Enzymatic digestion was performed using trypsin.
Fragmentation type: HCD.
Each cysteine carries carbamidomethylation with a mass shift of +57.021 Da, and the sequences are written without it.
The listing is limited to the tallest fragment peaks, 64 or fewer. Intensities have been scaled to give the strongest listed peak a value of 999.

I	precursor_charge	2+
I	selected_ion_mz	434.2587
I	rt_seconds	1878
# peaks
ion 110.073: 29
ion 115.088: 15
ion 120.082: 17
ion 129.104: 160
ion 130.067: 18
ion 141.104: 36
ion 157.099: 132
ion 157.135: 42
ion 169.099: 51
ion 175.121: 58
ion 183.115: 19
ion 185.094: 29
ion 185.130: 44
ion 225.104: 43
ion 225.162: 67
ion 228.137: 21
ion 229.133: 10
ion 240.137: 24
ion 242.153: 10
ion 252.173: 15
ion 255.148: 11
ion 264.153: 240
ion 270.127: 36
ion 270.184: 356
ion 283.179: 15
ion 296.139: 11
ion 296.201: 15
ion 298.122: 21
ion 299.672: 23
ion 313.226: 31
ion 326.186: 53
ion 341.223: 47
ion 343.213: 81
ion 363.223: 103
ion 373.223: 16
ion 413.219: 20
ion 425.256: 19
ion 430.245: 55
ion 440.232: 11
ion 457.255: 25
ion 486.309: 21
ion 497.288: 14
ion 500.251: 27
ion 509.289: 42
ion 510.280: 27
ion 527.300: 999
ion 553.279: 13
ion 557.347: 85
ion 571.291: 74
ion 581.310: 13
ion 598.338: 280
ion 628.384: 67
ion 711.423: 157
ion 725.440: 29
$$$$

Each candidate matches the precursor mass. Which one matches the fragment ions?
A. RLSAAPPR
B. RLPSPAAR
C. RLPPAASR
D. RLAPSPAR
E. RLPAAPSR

D, namely RLAPSPAR.

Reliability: strong, 90%
Annotation:
| m/z | ion |
|---|---|
| 141.104 | internal-AP-CO |
| 157.099 | internal-PS-CO |
| 157.135 | internal-LA-CO |
| 169.099 | internal-AP |
| 175.121 | y1 |
| 185.094 | internal-PS |
| 185.130 | internal-LA |
| 229.133 | y2-NH3 |
| 255.148 | y5-H2O²⁺ |
| 264.153 | y5²⁺ |
| 299.672 | y6²⁺ |
| 326.186 | y3-NH3 |
| 343.213 | y3 |
| 413.219 | y4-NH3 |
| 430.245 | y4 |
| 509.289 | y5-H2O |
| 527.300 | y5 |
| 581.310 | y6-NH3 |
| 598.338 | y6 |
| 711.423 | y7 |